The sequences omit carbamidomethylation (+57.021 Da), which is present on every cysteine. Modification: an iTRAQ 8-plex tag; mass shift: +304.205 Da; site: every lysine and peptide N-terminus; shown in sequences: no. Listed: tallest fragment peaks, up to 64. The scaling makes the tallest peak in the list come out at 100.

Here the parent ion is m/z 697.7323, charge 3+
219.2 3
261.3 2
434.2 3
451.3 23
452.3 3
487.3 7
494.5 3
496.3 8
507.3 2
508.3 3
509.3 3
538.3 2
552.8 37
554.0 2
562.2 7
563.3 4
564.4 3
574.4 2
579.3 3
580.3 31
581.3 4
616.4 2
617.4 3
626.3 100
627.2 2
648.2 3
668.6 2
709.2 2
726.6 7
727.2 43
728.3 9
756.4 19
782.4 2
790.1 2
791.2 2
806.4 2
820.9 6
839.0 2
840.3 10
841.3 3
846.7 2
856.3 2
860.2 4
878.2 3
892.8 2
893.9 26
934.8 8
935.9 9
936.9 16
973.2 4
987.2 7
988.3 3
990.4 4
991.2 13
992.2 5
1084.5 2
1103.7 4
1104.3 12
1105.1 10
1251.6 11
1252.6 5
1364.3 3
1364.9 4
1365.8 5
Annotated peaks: y1 +K 451.3, y2 +E 580.3, y3 +F 727.2, y4 +L 840.3, b4 791.2, b5 +S 878.2, b6 +I 991.2, b7 +L 1104.3, b7++ 552.8, b8 +F 1251.6, b8++ 626.3, b10++ +LF 756.4, y2-H2O 562.2, b5-H2O 860.2, a3 648.2, y1 M+1 452.3, y2 M+1 581.3, y3 M+1 728.3, y4 M+1 841.3, b6 M+1 992.2, b7 M+1 1105.1, b8 M+1 1252.6
Sequence: EELDSILFLFEK, secure, 99%
Elemental formula: C84[13C]14H155N19[15N]2O28
Theoretical neutral mass: 2090.1761 Da
Intensity explained: 66%
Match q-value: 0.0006
Neutral mass: 2090.175 Da

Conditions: The sample was taken from Rattus rattus. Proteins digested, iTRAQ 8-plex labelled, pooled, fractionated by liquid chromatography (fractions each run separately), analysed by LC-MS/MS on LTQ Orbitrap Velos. The sample: material: INS-1E insulinoma cells; strain: INS-1E. Peptides were generated by digestion with trypsin. Run on LTQ Orbitrap Velos, fragmented with CID. Low-resolution MS/MS; allow 0.5 m/z on fragment masses.